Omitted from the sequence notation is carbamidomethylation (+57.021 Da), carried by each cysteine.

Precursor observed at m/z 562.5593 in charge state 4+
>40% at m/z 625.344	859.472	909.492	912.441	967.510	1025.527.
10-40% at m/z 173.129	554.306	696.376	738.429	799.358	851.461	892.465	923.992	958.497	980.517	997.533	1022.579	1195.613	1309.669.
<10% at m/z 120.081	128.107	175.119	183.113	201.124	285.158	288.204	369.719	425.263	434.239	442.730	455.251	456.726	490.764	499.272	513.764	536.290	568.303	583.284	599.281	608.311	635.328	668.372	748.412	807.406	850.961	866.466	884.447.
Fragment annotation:
175.119	y1+
288.204	y2+
425.263	y3+
554.306	y4+
625.344	y5+
738.429	y6+
369.719	y6++
909.492	y8+
455.251	y8++
1022.579	y9+
668.372	y12++
859.472	y15++
923.992	y16++
967.510	y17++
201.124	b2+
980.517	b18++
536.290	y4-H2O+
608.311	y5-NH3+
892.465	y8-NH3+
850.961	y15-NH3++
958.497	y17-H2O++
183.113	b2-H2O+
173.129	a2+
285.158	internal-IGN
583.284	internal-PEREA
Possible peptides:
1. TVLSEPEREALIGNIAEHLR | very strong
Error: +2.8 ppm
Share of listed intensity explained: 62%
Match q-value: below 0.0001
From protein: Peroxisomal catalase (Q9XZD5)
Neutral mass: 2246.208 Da
Residues the ladder does not order: T1-V2, P6-R8, E9-L11, G13-N14

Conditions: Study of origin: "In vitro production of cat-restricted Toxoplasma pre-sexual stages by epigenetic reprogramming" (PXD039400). Organisms in this study: Homo sapiens and Toxoplasma gondii RH. The sample: strain: RH AP2XII-1 mAID / AP2XI-2 mAID; material: infected human foreskin fibroblast cells; genotype: AP2XII-1 and AP2XI-2 conditional double knockdown (auxin-inducible degron); treatment: indole-3-acetic acid (AP2 depletion); time: 48 h; medium: DMEM with 10% fetal bovine serum. Peptides were produced with trypsin as the protease. Source instrument: Q Exactive HF.